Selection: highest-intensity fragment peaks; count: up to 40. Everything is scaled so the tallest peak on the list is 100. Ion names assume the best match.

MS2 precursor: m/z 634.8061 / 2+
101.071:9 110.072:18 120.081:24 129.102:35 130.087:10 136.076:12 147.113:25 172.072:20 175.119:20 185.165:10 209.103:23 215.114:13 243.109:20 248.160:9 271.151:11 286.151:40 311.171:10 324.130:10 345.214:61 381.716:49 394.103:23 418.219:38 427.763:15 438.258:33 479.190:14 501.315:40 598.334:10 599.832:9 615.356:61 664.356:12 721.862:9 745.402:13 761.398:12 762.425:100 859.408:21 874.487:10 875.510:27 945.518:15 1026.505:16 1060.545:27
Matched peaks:
m/z 120.081: immonium F
m/z 129.102: y1-H2O
m/z 130.087: y1-NH3
m/z 147.113: y1
m/z 172.072: b3
m/z 215.114: a4
m/z 243.109: b4
m/z 248.160: y2
m/z 271.151: int(NR)
m/z 345.214: y3
m/z 381.716: y6++
m/z 394.103: b5
m/z 418.219: int(FNR)
m/z 438.258: y7++
m/z 501.315: y4
m/z 598.334: y5-NH3
m/z 615.356: y5
m/z 745.402: y6-NH3
m/z 762.425: y6
m/z 875.510: y7
m/z 1026.505: y8
Assignment: GGGAC(+47.98)LFNRPTK
Estimated confidence: 0.90
Lower-ranked matches: -
Modified residues: trioxidation on C5; Molecular formula: C52H85N17O18S; Precursor mass error: -0.2 ppm; Share of listed intensity explained: 68%; Protein's organism: Mus musculus; Observed mass: 1267.598 Da; Order not fixed by the main ion series: none

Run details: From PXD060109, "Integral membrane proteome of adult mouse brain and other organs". Derived from Mus musculus. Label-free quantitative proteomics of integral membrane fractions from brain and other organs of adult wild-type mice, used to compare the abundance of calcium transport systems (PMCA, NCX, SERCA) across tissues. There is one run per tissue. Conditions of this sample: genotype: wild type; material: forebrain; extract: integral membrane fraction (carbonate-extracted); time: adult. Proteins were proteolysed with trypsin.